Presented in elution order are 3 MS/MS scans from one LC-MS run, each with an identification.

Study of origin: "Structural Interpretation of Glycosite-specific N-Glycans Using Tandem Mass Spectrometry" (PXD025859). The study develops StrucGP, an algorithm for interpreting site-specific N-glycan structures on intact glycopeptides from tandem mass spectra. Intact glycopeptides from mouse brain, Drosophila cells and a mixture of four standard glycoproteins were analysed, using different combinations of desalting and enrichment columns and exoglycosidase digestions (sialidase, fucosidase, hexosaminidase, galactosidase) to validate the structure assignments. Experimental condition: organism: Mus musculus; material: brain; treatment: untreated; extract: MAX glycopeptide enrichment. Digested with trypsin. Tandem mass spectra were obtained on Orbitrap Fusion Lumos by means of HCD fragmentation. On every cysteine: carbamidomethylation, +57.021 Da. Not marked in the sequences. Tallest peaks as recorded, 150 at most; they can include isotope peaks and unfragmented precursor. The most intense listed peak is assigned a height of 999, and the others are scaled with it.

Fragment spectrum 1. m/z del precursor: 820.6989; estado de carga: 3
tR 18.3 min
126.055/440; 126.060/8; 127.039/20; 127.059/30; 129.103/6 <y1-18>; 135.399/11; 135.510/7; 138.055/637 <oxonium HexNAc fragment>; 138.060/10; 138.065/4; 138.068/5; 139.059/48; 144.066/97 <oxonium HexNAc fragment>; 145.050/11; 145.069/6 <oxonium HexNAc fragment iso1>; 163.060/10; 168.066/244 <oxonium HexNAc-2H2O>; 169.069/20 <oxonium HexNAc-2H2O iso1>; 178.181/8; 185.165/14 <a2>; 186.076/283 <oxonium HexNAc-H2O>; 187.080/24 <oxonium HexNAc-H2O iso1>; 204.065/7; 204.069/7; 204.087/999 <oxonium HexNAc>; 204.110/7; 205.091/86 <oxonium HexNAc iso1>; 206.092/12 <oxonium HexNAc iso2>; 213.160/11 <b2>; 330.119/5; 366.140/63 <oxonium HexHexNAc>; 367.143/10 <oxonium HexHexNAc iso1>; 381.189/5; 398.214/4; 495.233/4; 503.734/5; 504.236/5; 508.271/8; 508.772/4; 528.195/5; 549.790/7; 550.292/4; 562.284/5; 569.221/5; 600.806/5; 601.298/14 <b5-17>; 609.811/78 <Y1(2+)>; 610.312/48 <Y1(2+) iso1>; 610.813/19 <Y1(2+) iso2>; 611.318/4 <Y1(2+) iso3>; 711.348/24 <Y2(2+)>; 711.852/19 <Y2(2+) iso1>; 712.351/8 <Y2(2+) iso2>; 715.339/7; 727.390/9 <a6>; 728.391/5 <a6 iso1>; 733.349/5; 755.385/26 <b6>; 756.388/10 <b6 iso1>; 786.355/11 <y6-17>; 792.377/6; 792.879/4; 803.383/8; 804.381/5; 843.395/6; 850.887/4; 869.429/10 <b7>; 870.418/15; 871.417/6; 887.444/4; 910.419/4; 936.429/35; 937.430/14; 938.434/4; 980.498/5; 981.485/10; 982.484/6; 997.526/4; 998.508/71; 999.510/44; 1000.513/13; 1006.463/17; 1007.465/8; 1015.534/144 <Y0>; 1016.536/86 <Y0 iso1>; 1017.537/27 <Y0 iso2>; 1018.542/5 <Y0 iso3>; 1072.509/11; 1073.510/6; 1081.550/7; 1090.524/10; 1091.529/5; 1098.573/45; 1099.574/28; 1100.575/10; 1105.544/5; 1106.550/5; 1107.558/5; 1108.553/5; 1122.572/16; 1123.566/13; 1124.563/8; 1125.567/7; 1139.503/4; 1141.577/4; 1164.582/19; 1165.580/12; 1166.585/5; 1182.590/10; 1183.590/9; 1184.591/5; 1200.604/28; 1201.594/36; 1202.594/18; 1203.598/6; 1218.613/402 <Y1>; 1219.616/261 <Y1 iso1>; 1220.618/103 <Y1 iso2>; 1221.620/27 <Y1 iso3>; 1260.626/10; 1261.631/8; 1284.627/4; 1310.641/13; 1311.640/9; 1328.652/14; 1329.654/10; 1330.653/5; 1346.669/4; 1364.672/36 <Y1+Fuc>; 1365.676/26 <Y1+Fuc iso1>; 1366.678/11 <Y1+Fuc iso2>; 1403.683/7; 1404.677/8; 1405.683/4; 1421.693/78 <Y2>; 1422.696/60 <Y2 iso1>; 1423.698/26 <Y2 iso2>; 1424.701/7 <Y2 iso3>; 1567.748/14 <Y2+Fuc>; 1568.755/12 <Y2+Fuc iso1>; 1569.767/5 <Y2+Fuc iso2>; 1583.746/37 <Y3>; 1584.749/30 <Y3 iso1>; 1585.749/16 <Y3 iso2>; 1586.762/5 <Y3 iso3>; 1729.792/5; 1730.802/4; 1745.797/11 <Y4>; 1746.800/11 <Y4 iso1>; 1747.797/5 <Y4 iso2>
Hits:
1. VIYQNHN[Glycan:HexNAc4Hex3Fuc1]K, 0.90
Measured neutral mass: 2459.075 Da

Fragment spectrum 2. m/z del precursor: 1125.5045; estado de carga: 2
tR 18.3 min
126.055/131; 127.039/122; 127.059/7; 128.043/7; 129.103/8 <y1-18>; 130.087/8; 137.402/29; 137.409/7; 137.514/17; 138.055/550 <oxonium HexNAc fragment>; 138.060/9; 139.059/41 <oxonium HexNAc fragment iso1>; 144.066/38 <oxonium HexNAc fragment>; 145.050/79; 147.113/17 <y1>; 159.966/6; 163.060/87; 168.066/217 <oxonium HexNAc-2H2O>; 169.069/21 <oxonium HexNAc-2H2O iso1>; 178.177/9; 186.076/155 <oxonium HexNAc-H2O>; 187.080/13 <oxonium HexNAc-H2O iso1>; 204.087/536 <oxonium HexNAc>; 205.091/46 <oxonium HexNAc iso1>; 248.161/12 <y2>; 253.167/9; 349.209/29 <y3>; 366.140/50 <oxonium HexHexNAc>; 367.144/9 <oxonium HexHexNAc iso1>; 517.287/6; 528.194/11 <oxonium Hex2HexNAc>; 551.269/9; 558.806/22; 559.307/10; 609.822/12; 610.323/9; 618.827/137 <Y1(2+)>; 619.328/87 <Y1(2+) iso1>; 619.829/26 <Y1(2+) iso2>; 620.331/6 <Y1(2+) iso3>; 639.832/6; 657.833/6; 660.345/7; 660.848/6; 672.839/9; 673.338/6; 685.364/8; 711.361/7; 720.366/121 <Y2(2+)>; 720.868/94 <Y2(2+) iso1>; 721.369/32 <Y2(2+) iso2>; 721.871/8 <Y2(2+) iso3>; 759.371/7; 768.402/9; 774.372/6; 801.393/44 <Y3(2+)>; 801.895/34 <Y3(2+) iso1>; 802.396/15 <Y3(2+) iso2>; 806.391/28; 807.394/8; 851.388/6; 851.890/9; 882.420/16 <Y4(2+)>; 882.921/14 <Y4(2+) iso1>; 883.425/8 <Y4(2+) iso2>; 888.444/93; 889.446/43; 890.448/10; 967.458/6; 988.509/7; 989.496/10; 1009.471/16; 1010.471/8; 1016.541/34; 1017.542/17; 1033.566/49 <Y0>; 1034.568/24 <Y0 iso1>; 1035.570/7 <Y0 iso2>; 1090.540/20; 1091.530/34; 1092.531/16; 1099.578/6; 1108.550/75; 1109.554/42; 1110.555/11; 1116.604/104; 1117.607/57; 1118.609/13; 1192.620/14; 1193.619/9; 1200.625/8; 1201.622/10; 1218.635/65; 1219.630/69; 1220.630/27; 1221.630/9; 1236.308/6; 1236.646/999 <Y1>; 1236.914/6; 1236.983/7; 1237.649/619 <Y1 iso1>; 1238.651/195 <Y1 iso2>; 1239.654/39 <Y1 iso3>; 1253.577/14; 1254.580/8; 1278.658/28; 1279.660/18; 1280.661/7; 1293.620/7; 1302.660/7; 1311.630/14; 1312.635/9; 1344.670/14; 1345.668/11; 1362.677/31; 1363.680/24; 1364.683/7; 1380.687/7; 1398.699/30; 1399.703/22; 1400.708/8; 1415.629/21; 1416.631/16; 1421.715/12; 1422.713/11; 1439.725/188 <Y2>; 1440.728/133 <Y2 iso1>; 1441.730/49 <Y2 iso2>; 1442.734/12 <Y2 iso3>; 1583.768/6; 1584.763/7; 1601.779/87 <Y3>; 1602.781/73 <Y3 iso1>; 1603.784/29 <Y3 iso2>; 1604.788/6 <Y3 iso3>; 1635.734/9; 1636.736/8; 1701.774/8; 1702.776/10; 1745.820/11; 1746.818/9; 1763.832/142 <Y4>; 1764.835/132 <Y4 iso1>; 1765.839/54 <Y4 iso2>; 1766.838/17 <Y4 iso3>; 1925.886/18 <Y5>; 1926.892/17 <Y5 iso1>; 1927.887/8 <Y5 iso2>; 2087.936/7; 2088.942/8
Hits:
1. IRN[Glycan:HexNAc2Hex5]VSDTTK, 0.90
Measured neutral mass: 2248.994 Da

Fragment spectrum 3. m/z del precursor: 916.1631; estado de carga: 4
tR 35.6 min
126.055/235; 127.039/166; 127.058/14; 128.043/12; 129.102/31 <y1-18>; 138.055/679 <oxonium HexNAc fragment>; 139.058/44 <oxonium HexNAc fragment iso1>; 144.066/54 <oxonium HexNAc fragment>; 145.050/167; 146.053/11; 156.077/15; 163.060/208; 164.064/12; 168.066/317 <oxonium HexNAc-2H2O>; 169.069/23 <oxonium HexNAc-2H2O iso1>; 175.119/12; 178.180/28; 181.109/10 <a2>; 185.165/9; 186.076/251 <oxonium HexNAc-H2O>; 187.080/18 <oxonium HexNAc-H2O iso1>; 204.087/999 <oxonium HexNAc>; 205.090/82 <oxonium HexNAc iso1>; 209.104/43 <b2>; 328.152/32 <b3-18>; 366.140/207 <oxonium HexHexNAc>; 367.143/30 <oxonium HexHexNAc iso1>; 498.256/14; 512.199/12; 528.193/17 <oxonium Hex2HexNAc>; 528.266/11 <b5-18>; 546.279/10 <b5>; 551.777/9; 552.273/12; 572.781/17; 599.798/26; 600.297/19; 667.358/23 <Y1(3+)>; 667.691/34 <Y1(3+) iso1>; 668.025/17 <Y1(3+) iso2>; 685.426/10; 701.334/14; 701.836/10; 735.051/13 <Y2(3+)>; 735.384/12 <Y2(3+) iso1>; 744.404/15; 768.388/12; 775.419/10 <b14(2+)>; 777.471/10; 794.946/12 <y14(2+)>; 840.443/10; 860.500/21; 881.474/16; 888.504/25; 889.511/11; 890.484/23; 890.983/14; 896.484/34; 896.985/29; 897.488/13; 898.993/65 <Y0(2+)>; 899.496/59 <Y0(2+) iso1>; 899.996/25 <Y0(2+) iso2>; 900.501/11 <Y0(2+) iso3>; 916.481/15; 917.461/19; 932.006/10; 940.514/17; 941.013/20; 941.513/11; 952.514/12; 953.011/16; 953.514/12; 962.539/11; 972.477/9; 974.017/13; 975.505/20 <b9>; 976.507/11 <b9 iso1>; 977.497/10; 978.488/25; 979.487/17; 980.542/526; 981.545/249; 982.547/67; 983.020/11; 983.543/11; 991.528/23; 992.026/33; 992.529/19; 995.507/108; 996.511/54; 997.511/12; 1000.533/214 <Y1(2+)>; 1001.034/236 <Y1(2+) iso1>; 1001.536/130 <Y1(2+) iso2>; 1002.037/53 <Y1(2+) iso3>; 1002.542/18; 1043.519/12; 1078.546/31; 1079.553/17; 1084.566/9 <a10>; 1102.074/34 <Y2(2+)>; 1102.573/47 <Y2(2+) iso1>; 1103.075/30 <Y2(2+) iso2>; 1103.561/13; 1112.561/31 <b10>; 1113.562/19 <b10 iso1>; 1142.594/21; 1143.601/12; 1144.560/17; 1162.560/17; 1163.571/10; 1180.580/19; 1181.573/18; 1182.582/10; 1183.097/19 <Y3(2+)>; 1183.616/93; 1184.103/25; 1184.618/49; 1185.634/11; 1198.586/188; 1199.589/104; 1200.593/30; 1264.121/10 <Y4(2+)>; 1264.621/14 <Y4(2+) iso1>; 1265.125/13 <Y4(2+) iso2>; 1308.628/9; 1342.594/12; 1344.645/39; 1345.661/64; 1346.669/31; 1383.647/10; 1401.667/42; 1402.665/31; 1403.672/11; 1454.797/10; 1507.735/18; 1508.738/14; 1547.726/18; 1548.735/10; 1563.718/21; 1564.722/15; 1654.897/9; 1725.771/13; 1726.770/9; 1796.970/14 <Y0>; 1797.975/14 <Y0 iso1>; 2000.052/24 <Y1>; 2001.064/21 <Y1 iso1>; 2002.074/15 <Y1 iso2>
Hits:
1. HAHSITTLNHPLNLTK, glycosylated (about 1865 Da of glycan, composition uncertain), 0.90
Measured neutral mass: 3660.623 Da